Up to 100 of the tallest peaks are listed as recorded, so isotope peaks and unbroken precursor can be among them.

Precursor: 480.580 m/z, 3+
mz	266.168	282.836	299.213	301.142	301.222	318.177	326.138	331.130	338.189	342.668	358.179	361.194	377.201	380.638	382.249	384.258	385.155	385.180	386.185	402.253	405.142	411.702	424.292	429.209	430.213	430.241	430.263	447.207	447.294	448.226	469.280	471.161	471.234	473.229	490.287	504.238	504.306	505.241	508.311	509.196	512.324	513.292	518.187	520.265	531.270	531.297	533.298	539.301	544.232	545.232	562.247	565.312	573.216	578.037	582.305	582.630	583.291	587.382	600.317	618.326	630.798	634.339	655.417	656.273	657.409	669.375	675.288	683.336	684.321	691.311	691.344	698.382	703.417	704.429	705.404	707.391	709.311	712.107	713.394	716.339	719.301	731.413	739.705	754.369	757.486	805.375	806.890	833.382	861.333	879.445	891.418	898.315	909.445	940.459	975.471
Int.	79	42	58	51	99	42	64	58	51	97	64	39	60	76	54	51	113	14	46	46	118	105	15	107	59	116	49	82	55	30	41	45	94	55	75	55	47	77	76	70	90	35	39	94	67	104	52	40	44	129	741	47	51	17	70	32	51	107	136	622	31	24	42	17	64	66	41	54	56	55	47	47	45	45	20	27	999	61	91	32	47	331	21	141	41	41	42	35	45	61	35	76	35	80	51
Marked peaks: y3+ (318.18); y5+ (562.25); y6+ (709.31); y7++ (411.70); y8+ (909.45); b3+ (299.21); b4+ (430.24); b5+ (531.30); b6+ (618.33); b7+ (731.41); y4-H2O+ (429.21); y5-H2O+ (544.23); y6-H2O+ (691.31); y7-NH3+ (805.38); y8-H2O+ (891.42); b5-H2O+ (513.29); b6-H2O+ (600.32); b7-H2O+ (713.39); a4+ (402.25); a7+ (703.42); y4-H2O+ iso1 (430.21)
Ranking:
1. KIGMTSIFDENGK - confident, 99%
Modified residues: none
Elemental formula: C62H102N16O21S
Calculated mass: 1438.7126 Da
Matched intensity: 48%
Backbone bonds with an ion: 7 of 12
Observed mass: 1438.718 Da

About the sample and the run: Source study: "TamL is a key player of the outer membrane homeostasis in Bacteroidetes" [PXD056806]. The material is from Flavobacterium johnsoniae. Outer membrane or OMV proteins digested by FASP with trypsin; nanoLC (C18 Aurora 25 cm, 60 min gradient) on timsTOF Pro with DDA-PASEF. Experimental condition: medium: CYE medium. The proteins were cleaved with trypsin. Mass spectrometer used: timsTOF Pro.